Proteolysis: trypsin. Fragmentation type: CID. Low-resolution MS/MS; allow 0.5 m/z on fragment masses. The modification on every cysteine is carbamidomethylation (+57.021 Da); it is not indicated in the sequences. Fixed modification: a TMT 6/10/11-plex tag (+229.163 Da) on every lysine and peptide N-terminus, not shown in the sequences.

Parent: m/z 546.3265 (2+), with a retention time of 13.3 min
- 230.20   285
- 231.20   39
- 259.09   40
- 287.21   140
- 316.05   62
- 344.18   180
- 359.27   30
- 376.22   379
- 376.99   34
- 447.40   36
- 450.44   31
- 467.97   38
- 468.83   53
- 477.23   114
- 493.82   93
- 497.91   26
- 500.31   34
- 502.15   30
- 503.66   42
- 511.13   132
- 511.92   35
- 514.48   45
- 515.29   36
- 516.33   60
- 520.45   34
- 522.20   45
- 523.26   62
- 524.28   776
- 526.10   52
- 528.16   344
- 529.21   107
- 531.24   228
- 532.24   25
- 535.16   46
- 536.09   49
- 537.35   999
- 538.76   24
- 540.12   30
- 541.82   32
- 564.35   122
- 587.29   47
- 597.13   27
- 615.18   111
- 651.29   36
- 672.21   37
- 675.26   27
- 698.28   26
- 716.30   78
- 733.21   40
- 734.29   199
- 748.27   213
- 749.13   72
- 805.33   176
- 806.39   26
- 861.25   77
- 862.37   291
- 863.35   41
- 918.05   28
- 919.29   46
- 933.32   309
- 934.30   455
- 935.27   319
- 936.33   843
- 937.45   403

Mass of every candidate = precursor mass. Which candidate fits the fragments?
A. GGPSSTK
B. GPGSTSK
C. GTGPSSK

Answer: A

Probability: 0.99
Peak labels: 259.09 is a1; 287.21 is b1; 316.05 is a2; 344.18 is b2; 359.27 is y1-NH3; 376.22 is y1; 477.23 is y2; 528.16 is b4; 529.21 is b4+i; 537.35 is parent-H2O^2; 564.35 is y3; 615.18 is b5; 651.29 is y4; 698.28 is b6-H2O; 716.30 is b6; 748.27 is y5; 749.13 is y5+i; 805.33 is y6; 806.39 is y6+i